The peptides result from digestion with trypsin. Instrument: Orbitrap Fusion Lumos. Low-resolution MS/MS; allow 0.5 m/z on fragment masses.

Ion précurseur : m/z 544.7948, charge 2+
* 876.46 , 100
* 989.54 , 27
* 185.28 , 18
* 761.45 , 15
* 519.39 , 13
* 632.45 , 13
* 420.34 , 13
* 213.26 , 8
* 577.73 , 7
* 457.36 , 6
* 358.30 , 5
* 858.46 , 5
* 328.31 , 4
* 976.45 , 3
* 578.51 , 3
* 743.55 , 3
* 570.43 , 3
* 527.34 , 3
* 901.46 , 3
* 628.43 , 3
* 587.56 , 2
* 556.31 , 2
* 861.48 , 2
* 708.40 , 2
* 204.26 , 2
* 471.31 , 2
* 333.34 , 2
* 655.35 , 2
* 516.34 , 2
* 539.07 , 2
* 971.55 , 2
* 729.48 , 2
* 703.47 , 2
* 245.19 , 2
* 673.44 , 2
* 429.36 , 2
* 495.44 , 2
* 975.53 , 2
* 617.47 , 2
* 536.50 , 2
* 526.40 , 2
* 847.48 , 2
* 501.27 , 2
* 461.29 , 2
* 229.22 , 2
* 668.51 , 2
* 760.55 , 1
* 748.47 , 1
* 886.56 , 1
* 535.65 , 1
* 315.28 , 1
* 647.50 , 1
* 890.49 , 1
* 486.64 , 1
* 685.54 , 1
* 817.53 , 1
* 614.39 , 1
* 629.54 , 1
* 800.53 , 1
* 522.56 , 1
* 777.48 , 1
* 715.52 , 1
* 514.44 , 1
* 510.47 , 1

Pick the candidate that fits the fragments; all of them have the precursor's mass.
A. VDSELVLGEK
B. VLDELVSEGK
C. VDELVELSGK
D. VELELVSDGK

Result: B, VLDELVSEGK. b and y ions matched in the spectrum: 3 for A, 13 for B, 7 for C and 5 for D.

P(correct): 0.99
Peak identities: a2 185.28, y2 204.26, b2 213.26, b3 328.31, y3 333.34, y4 420.34, b4 457.36, y5 519.39, b5 570.43, y6 632.45, y7-H2O 743.55, y7 761.45, y8-H2O 858.46, y8 876.46, y9 989.54